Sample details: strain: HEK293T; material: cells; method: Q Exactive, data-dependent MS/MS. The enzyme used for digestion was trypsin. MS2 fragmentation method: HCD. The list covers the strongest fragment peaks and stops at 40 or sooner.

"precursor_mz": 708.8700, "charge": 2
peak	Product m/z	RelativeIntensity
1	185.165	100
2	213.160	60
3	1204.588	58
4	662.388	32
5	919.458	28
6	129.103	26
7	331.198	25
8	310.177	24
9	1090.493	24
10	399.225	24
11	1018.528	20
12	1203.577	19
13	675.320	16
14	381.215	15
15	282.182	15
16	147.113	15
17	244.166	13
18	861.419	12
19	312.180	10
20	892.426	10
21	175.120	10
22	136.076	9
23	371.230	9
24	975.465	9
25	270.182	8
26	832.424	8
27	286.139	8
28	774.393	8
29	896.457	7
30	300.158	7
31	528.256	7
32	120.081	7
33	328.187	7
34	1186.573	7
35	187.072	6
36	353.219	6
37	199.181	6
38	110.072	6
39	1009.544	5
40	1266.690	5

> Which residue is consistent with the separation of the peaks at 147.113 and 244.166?
The gap amounts to 97.053; the matching residue is proline (P) at residue mass 97.053.

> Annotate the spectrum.
y1 147.113 | y2 244.166 | y3 331.198 | y7 832.424 | y8 919.458 | y9 1018.528 | y11 1204.588 | b2 213.160 | b3 270.182 | b4 399.225 | y1-H2O 129.103 | y6-NH3 2+ 328.187 | y11-H2O 1186.573 | b4-H2O 381.215 | a2 185.165 | a4 371.230 | internal GQ[Deamidated] 187.072 | internal GQ[Deamidated]V 286.139 | internal LGQ[Deamidated] 300.158

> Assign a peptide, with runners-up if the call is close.
VLGQ[Deamidated]VSC[Carbamidomethyl]ELVSPK
ID confidence: fairly high
Alternatives: none

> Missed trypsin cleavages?
Zero.

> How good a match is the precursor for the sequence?
With a calculated m/z of 708.8738, the error comes to -5.3 ppm.